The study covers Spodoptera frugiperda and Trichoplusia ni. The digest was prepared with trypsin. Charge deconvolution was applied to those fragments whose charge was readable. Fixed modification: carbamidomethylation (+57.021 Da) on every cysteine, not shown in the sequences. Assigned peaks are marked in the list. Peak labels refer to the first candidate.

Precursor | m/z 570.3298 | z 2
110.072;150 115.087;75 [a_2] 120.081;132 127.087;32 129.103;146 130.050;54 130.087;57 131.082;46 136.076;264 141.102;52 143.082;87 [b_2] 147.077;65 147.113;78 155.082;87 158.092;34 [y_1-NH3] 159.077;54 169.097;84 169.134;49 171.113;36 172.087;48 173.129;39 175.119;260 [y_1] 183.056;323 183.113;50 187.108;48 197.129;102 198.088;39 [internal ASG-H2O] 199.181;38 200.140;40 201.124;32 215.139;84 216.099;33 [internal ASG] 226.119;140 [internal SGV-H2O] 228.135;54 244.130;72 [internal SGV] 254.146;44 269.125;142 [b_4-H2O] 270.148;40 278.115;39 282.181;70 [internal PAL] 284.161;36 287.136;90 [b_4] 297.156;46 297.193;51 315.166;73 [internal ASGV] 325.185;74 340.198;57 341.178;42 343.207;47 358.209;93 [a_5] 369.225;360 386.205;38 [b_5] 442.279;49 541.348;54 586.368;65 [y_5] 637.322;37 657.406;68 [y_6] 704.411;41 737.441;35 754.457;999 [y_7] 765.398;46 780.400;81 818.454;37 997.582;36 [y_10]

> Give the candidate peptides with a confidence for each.
AASGVPALVQAR
Probability correct: 0.99
Other contenders: -

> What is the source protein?
SFRICE_016607 (SFRICE_016607, A0A2H1VKL2, Spodoptera frugiperda), residues 132 to 143 (other genes whose proteins hold it: 1).

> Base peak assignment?
m/z 754.457 is due to y_7, that is, the last 7 residues (PALVQAR), charge 1+.

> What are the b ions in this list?
b2, b4 and b5.